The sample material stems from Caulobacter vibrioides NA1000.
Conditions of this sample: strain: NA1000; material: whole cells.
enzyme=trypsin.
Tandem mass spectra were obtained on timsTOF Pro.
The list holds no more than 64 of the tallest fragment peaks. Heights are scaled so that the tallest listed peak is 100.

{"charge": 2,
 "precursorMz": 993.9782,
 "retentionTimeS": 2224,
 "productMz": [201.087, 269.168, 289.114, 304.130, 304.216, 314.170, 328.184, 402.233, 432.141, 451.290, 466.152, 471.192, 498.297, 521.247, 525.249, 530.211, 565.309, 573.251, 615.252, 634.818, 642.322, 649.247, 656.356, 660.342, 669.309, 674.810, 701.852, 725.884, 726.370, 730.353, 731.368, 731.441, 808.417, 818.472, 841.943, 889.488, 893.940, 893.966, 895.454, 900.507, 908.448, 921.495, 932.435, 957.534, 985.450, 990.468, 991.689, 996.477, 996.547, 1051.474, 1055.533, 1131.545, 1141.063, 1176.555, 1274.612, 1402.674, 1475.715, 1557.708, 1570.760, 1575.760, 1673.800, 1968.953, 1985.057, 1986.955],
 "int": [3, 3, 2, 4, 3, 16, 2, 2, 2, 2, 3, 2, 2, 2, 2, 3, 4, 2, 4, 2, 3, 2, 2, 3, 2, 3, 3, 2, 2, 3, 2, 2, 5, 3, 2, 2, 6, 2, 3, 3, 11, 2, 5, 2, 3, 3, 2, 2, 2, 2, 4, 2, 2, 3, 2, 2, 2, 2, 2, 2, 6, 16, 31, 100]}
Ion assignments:
y_4	565.309
y_7 +TNQ	908.448
y_8 +F	1055.533
y_11 +EFA	1402.674
y_11²⁺	701.852
y_12²⁺ +G	730.353
y_14 +VD	1673.800
y_15²⁺ +I	893.940
b_2 +EA	201.087
b_3 +I	314.170
b_9	932.435
y_13-NH3	1557.708
precursor-NH3²⁺	985.450
precursor	1986.955
IVD internal	328.184
Top hit: EAIVDGEFAFTNQDFKR
Estimated probability: 90%
Next best: none close
Modified residues: none
Molecular formula: C89H131N23O29
Precursor error: -3.2 ppm
Intensity explained: 51%
Cleavages seen: 7 of 16
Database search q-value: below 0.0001
Taxon: Caulobacter vibrioides